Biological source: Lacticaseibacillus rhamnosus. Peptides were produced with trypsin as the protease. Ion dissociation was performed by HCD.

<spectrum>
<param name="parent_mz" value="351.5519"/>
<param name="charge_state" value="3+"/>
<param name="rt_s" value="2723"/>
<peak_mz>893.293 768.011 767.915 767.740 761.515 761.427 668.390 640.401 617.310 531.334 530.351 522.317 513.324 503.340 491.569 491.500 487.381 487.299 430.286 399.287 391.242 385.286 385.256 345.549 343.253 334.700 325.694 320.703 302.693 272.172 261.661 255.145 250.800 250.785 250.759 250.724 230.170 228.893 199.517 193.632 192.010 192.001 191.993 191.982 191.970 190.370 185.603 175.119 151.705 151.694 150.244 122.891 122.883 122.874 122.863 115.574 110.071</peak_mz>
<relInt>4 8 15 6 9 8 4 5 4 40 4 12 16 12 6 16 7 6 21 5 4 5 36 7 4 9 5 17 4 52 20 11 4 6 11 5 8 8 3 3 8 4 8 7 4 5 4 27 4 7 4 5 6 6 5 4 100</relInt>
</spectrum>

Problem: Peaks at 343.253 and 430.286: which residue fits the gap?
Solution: The separation is 87.033, consistent with serine (S) at residue mass 87.032.

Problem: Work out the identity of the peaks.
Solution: y1 at 175.119; y2 at 272.172; y3 at 385.256; y4 at 522.317; y4++ at 261.661; b1 at 343.253; b2 at 430.286; b3 at 531.334; b4 at 668.390; b4++ at 334.700; b5++ at 391.242; y2-NH3 at 255.145; b3-H2O at 513.324; b4-H2O++ at 325.694; a3 at 503.340; a4 at 640.401; p-H2O+++ at 345.549; imm(H) at 110.071; whole tag at 230.170

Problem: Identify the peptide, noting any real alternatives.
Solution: {"[TMT6plex]-LSTHLPR": "99%"}

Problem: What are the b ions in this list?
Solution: b1, b2, b3, b4 and b5.

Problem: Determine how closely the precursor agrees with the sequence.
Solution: The calculated m/z equals 351.5520; accordingly, the error equals -0.2 ppm.

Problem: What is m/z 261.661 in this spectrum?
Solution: That's y4++ at m/z 261.661, in other words the last 4 residues (HLPR), charge 2+.

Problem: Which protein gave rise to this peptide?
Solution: Acetyltransferase (BWR10_06505, A0AAP7KLW8), residues 241 to 247; number of other genes with the same peptide: 4.